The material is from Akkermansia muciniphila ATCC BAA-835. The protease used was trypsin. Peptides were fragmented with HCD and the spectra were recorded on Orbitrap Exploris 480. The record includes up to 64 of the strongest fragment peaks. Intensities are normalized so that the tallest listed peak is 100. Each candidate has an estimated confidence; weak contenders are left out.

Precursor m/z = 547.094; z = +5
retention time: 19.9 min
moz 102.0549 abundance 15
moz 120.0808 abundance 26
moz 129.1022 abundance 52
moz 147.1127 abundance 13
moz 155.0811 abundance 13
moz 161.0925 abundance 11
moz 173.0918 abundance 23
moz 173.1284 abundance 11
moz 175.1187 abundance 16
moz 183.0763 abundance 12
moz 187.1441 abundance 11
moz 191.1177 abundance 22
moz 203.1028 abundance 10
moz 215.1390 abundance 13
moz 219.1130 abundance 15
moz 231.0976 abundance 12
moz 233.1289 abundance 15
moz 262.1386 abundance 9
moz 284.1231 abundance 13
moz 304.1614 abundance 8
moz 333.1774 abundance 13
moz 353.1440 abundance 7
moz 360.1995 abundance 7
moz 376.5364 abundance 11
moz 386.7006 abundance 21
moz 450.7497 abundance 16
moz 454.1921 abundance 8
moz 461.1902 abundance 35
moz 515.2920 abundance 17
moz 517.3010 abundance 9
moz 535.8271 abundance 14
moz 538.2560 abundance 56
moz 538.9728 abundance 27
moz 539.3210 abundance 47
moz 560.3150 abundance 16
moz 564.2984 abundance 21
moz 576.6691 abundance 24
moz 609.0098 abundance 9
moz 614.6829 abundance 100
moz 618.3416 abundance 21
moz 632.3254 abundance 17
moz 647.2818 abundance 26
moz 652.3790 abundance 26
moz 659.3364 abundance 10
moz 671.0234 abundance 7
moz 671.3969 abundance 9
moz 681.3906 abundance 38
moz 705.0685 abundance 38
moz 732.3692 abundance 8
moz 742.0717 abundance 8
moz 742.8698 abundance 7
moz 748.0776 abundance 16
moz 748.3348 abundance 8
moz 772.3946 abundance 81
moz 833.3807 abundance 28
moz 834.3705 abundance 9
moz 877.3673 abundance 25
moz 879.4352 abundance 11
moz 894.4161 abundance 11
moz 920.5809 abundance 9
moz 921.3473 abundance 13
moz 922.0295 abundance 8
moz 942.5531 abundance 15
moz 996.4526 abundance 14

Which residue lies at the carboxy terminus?
Arginine (R)

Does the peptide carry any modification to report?
No, nothing to report.

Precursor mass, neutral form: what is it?
2730.434 Da, which is the difference m/z − 1.00728 multiplied by 5.

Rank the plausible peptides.
EATSTEASINIARPYVKKPDTVANR
Reliability: 99%
Runners-up: -

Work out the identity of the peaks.
y1 175.1187
y3 360.1995
y5 560.3150
y7 772.3946
y7++ 386.7006
y8++ 450.7497
y13+++ 515.2920
y14+++ 538.9728
y15+++ 576.6691
y16+++ 614.6829
y17+++ 652.3790
y18+++ 681.3906
y19+++ 705.0685
y20+++ 748.0776
b2-H2O 183.0763
b3-H2O 284.1231
a1 102.0549
a2 173.0918
int TE-CO 203.1028
int TE 231.0976

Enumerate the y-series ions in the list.
y1, y3, y5, y7, y8, y13, y14, y15, y16, y17, y18, y19 and y20.

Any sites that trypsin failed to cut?
1 missed, following K17.